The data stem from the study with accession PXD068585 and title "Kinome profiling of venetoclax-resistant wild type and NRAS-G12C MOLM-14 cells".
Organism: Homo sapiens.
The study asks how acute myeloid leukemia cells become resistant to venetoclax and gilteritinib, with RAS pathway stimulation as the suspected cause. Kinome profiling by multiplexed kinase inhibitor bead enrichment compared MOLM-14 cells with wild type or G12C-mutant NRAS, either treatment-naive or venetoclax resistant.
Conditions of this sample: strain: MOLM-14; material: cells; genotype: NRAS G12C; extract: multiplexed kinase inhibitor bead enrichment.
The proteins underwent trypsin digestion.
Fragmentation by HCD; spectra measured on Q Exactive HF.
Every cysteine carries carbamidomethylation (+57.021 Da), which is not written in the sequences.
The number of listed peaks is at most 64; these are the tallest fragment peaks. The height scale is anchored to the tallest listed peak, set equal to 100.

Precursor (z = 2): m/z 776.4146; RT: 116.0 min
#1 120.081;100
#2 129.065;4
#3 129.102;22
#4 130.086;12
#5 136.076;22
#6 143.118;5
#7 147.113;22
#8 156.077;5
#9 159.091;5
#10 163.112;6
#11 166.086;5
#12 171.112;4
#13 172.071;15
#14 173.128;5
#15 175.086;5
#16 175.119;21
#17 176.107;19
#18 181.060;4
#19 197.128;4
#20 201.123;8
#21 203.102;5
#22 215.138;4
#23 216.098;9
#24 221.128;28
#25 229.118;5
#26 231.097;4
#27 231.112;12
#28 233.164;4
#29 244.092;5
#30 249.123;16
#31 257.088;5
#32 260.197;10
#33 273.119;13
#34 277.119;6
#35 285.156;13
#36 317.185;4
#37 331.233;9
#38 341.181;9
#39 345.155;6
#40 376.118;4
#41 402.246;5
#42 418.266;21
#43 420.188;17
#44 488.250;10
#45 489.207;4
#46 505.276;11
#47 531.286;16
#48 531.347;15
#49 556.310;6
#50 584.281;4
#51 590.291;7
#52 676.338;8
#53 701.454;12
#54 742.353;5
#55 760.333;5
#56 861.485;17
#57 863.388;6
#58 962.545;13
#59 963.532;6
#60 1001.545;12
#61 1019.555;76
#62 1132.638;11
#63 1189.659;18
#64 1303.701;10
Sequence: FTNGLGTCGLLSALK [near certain, 99%]
Calculated monoisotopic mass: 1550.8127 Da
Intensity explained: 67%
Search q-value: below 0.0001
Protein match: Conserved oligomeric Golgi complex subunit 7 (COG7, P83436)
Residues: 412-426
Protein's organism: Homo sapiens
Annotation:
- 120.081: imm F
- 129.102: y1-H2O
- 130.086: y1-NH3
- 143.118: int GL-CO
- 147.113: y1
- 171.112: int GL
- 172.071: int NG
- 173.128: int LS-CO
- 201.123: int LS
- 216.098: int TN
- 221.128: a2
- 231.112: b2-H2O
- 249.123: b2
- 260.197: y2
- 273.119: int TNG
- 285.156: int NGL
- 331.233: y3
- 345.155: b3-H2O
- 418.266: y4
- 420.188: b4
- 531.347: y5
- 590.291: b6
- 701.454: y7
- 861.485: y8
- 1001.545: y10-H2O
- 1019.555: y10
- 1132.638: y11
- 1189.659: y12
- 1303.701: y13